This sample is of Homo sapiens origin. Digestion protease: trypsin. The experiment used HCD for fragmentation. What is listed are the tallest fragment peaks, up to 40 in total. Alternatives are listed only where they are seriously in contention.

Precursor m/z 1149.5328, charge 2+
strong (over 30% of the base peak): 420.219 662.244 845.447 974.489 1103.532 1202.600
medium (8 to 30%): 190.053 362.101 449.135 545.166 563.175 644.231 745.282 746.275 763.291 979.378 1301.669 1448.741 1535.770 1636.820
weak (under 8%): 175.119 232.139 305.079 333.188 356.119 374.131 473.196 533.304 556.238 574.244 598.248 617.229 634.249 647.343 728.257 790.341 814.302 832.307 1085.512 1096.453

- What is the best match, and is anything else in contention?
  * [Acetyl]-M[Oxidation]DGSNVTSFVVEEPTNISTGR (prob. 99%)

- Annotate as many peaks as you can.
  y1 at 175.119; b1 at 190.053; y2 at 232.139; b2 at 305.079; y3 at 333.188; b3 at 362.101; int(DGSN) at 374.131; y4 at 420.219; b4 at 449.135; y5 at 533.304; b5-H2O at 545.166; b5 at 563.175; b6-CH4SO at 598.248; a6 at 634.249; b6-H2O at 644.231; y6 at 647.343; b6 at 662.244; b7-H2O at 745.282; b7 at 763.291; b8-H2O at 832.307; y8 at 845.447; y9 at 974.489; b9-H2O at 979.378; y10-H2O at 1085.512; b10 at 1096.453; y10 at 1103.532; y11 at 1202.600; y12 at 1301.669; y13 at 1448.741; y14 at 1535.770; y15 at 1636.820

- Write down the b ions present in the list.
  b1, b2, b3, b4, b5, b6, b7 and b10.

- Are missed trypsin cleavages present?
  Count: 0.